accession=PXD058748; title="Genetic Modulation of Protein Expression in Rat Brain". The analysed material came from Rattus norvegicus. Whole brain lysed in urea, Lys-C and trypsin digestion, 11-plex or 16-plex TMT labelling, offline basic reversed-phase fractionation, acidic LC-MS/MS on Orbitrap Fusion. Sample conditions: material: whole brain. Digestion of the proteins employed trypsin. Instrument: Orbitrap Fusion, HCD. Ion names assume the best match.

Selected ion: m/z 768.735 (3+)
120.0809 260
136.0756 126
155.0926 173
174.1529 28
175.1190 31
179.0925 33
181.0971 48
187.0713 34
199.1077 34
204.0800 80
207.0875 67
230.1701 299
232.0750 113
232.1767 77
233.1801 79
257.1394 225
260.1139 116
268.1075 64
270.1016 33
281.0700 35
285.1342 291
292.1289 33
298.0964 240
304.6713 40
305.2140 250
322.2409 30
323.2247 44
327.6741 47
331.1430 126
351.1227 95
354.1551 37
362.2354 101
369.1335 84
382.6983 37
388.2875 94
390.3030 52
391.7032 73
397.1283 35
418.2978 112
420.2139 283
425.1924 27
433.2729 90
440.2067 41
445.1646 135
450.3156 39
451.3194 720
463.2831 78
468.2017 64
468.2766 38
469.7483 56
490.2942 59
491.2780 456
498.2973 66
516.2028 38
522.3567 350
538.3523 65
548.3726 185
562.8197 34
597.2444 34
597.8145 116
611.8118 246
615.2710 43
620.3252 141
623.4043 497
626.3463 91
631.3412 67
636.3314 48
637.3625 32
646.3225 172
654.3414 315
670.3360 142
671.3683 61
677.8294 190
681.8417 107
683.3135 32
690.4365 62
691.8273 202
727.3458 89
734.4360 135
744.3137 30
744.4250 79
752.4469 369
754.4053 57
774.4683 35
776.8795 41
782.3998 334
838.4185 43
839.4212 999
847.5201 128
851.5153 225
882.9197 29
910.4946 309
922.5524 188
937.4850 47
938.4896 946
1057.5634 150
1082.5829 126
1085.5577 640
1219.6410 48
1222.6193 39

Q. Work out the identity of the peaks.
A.
y1 +K(+304.21): 451.3194
y2 +A: 522.3567
y3 +T: 623.4043
y4 +E: 752.4469
y5 +V: 851.5153
y6 +A: 922.5524
y7 +C(+57.02): 1082.5829
y8 +H: 1219.6410
b1 +(+304.21)-G: 362.2354
b2 +E: 491.2780
b3 +Y: 654.3414
b4 +Q: 782.3998
b5 +G: 839.4212
b6 +V: 938.4896
b7 +F: 1085.5577
b8 +H: 1222.6193
b8^2+: 611.8118
b9^2+ +C(+57.02): 691.8273
b10^2+ +A: 727.3458
b11^2+ +V: 776.8795
y4-H2O: 734.4360
b3-H2O: 636.3314
b9-NH3^2+: 683.3135
b13-H2O^2+: 882.9197
a2: 463.2831
a3: 626.3463
a4: 754.4053
a6: 910.4946
a7: 1057.5634
int C(+57.02)A-CO: 204.0800
int C(+57.02)A: 232.0750
int FH-CO: 257.1394
int HC(+57.02)-CO: 270.1016
int FH: 285.1342
int YQ: 292.1289
int HC(+57.02): 298.0964
int C(+57.02)AV: 331.1430
int HC(+57.02)A: 369.1335
int FHC(+57.02): 445.1646
int HC(+57.02)AV: 468.2017
int FHC(+57.02)A: 516.2028
immonium F: 120.0809
immonium Y: 136.0756
whole tag: 305.2140

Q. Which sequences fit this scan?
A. (+304.21)-GEYQGVFHC(+57.02)AVETAK(+304.21)
Match confidence: confident, 99%
Competing matches: n/a

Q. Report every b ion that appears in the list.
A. b1, b2, b3, b4, b5, b6, b7, b8, b9, b10 and b11.

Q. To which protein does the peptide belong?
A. Mitochondrial dicarboxylate carrier (Slc25a10, O89035), residues 231 to 245.